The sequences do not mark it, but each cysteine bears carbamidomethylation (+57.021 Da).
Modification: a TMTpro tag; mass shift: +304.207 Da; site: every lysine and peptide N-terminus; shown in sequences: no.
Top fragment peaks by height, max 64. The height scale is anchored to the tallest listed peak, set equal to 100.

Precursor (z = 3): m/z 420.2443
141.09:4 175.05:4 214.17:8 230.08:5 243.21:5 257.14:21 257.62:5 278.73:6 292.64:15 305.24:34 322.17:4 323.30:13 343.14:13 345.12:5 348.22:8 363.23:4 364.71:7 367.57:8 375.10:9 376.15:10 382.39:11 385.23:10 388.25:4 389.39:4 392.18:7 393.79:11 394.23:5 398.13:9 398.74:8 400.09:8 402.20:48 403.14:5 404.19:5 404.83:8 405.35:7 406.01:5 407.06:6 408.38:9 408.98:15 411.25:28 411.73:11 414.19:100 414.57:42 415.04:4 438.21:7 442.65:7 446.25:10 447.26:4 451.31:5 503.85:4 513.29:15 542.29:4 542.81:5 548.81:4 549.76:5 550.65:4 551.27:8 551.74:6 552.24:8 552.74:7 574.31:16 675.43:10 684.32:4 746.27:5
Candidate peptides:
- AHATQALSR, probability 0.99
Mods: only the fixed ones
Molecular formula: C47[13C]7H92N16[15N]2O16
Monoisotopic mass: 1257.7114 Da
Share of listed intensity explained: 35%
Bonds covered: 7 of 8
Protein: Aminopeptidase N (KY5_1178, A0A291Q3X4)
Precursor neutral mass: 1257.711 Da
Peaks accounted for: 414.19 [p-H2O^3+], 257.14 [b_2^2+], 574.31 [y_5], 292.64 [b_3^2+], 513.29 [b_2], 343.14 [b_4^2+], 446.25 [y_4], 376.15 [b_1], 675.43 [y_6], 375.10 [y_3], 348.22 [a_1], 542.81 [b_8^2+], 447.26 [y_4 isotope], 175.05 [y_1]

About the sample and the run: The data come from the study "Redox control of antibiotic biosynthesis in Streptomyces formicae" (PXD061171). Sample species: Streptomyces formicae. Experimental condition: material: whole-cell biomass; medium: SFM agar; time: 5 days growth. Peptides were produced with trypsin as the protease. The instrument was Orbitrap Eclipse, and the fragmentation method was CID. Expect fragment mass errors of up to 0.5 m/z.